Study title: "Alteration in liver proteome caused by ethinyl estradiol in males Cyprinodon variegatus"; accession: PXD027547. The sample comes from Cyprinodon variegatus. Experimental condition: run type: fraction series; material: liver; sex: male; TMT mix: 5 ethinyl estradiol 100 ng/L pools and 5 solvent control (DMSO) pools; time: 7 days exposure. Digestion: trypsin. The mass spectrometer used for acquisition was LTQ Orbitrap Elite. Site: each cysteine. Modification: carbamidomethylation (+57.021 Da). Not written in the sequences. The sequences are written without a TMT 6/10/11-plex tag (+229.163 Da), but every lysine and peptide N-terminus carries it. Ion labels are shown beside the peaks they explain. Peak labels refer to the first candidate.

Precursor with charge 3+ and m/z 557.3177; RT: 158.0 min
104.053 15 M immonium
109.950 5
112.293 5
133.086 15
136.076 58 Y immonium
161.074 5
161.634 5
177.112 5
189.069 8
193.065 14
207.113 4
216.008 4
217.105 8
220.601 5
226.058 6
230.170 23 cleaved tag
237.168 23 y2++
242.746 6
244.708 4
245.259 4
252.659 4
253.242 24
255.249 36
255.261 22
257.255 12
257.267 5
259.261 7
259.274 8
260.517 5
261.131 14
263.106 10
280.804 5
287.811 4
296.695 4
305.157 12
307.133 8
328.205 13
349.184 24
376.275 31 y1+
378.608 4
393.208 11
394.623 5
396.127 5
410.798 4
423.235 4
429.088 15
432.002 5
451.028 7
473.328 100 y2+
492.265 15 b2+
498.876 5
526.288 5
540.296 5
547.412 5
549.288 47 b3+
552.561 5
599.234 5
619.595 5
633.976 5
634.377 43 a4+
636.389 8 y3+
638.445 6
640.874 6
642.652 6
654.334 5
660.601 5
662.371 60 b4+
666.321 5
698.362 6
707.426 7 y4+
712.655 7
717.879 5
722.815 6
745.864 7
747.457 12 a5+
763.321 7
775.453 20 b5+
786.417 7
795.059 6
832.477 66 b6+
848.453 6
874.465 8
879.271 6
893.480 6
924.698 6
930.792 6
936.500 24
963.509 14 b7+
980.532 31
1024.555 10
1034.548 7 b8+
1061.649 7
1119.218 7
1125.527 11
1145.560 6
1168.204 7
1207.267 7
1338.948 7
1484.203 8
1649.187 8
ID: FDGILGMAYPK, 99%
Calculated monoisotopic mass: 1668.9315 Da
Precursor mass error: -0.1 ppm
Source protein: Cathepsin D (A0A3Q2FFT0)
Precursor neutral mass: 1668.931 Da